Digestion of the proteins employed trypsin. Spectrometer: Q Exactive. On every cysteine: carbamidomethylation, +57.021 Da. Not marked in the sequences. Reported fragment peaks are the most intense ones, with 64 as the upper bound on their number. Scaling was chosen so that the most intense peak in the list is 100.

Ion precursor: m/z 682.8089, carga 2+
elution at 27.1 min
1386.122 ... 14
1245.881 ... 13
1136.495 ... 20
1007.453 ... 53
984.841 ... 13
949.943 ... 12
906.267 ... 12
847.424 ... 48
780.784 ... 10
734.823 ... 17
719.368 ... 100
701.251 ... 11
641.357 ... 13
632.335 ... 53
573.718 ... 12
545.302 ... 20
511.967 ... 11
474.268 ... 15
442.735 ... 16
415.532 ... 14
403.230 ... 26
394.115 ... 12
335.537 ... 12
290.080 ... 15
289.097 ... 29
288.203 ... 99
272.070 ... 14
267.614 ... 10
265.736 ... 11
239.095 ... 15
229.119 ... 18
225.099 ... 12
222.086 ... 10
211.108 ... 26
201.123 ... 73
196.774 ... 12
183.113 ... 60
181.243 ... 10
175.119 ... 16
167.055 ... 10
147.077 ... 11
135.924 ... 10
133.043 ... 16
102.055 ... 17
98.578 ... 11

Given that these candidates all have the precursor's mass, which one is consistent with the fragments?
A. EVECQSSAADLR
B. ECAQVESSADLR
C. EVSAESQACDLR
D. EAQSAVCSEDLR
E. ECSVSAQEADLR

Result: A, EVECQSSAADLR.

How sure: almost certain, 99%
Peak labels:
102.055,a1
133.043,C(cam) immonium
175.119,y1
201.123,a2
211.108,b2-18
229.119,b2
272.070,int EC-18
288.203,y2
289.097,int CQ
290.080,int EC
403.230,y3
474.268,y4
545.302,y5
632.335,y6
719.368,y7
847.424,y8
1007.453,y9
1136.495,y10